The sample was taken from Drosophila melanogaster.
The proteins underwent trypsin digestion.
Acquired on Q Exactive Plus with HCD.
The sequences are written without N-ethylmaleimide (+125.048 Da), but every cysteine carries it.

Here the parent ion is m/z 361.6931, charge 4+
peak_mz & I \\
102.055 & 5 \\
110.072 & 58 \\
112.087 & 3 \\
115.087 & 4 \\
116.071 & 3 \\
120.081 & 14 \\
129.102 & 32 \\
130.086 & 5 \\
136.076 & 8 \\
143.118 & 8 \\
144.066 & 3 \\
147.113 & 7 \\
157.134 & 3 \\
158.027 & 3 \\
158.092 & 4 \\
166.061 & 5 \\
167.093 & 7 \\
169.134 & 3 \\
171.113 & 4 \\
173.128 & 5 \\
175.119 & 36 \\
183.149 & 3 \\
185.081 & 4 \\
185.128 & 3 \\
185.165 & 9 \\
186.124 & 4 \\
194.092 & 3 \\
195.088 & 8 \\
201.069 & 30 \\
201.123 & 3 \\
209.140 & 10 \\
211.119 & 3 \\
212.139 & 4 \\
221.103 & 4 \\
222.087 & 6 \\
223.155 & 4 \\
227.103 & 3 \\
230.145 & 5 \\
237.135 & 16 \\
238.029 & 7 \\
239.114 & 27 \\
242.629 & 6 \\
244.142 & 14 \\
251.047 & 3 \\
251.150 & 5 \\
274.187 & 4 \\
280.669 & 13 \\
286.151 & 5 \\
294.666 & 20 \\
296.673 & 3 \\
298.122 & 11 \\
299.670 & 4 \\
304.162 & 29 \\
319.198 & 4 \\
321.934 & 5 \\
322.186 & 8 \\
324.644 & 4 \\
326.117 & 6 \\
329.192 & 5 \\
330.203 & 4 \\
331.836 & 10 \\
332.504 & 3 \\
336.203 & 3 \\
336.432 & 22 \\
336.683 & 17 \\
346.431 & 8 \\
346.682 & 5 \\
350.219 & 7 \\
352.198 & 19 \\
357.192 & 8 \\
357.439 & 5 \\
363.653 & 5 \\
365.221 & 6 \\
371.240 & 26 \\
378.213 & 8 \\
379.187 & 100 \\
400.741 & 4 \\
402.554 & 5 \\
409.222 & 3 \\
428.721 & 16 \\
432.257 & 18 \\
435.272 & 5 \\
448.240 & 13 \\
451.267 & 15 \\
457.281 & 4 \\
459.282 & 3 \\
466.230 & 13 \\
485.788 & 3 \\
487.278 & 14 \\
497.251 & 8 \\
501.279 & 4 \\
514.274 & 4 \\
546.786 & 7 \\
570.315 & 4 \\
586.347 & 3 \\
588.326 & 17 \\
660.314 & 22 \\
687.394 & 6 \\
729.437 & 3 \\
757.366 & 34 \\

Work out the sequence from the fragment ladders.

For precursor m/z 361.6931 and charge 4+: neutral mass 1442.743 Da.

Start at 19.018 (water plus a proton) and follow the y series from the C-terminus:
y1 175.119: +156.101 = R
y2 304.162: +129.043 = E
y3 432.257: +128.095 = K
y4 660.314: +228.057 = C(+125.05)
y5 757.366: +97.052 = P
From the last y ion to the intact peptide (MH+): 686.38 = a gap, not read here

b series from the N-terminal end, starting value H+ (1.007):
b2 239.114: +238.107 = a gap (could be H + T, in either order)
b3 352.198: +113.084 = L/I
b4 451.267: +99.069 = V
b5 588.326: +137.059 = H
b6 687.394: +99.068 = V

The steps fix (238.107 Da)LVHVPCKER, where a mass stands for residues that they leave open. Any L could be I.

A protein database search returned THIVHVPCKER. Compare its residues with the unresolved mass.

238.107 Da is TH, whose residues add up to 238.107.
Calculated mass 1442.745 Da; observed 1442.743 Da.

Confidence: 99%
Identified fragments: 379.187 (y5++), 110.072 (imm(H)), 175.119 (y1), 757.366 (y5), 304.162 (y2), 239.114 (b2), 660.314 (y4), 336.432 (y10++++), 294.666 (b5++), 352.198 (b3), 432.257 (y3), 588.326 (b5), 336.683 (y10++++ isotope), 428.721 (y6++), 237.135 (int VH), 451.267 (b4), 487.278 (int HIVH), 448.240 (y10+++), 298.122 (int PC-CO), 331.836 (y7+++), 209.140 (int VH-CO), 357.192 (precursor-H2O++++), 497.251 (y7++), 546.786 (y8++), 350.219 (int HIV), 687.394 (b6), 326.117 (int PC), 102.055 (imm(E)), 357.439 (precursor-NH3++++), 286.151 (y6+++), 402.554 (y9+++), 251.150 (int HI), 570.315 (b5-H2O), 221.103 (b2-H2O), 158.092 (y1-NH3), 223.155 (int HI-CO), 211.119 (a2), 336.203 (int VHV), 112.087 (imm(R-NH3))